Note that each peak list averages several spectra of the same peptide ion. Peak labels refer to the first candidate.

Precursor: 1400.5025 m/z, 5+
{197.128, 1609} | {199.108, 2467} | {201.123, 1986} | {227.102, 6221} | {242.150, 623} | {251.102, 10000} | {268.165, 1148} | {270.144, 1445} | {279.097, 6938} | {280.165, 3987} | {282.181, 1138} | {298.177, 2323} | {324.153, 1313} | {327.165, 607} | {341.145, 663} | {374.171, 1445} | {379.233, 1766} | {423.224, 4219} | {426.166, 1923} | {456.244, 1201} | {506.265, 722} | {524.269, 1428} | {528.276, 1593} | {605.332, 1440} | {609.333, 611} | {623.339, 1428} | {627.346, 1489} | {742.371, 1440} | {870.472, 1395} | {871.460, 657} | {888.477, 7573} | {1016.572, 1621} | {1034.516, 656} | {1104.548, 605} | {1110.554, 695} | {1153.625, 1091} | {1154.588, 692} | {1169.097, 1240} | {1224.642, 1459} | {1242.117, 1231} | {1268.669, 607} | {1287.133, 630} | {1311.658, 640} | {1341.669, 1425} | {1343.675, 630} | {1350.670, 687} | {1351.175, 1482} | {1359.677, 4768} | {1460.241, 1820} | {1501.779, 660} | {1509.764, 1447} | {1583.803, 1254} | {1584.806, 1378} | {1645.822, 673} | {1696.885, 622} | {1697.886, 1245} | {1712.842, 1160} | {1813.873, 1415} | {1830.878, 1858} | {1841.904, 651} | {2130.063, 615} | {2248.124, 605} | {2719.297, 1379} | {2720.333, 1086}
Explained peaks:
- y8, 888.477
- y9, 1016.572
- y10, 1153.625
- y11^3, 423.224
- y12^3, 456.244
- y14, 1583.803
- y15, 1696.885
- y25^2, 1359.677
- y31^2, 1645.822
- b2, 279.097
- b3, 426.166
- y8-H2O, 870.472
- y8-NH3, 871.460
- y16-H2O, 1841.904
- y25-H2O^2, 1350.670
- y25-NH3^2, 1351.175
- b24-NH3^2, 1287.133
- a2, 251.102
- PV internal, 197.128
- PE-CO internal, 199.108
- VT internal, 201.123
- PE internal, 227.102
- LQ internal, 242.150
- PAV internal, 268.165
- PVT-H2O internal, 280.165
- PVT internal, 298.177
- PEP internal, 324.153
- FPE internal, 374.171
- QTYI internal, 506.265
- PEPVT internal, 524.269
- PSNTK internal, 528.276
- PEPVTV internal, 623.339
- PSNTKV internal, 627.346
- y14 isotope, 1584.806
- y15 isotope, 1697.886
Putative IDs:
1) DYFPEPVTVSWNSGALTSGVHTFPAVLQSSGLYSLSSVVTVPSSSLGTQTYICNVNHKPSNTKVDK [60%]

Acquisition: How were the ions fragmented? By HCD.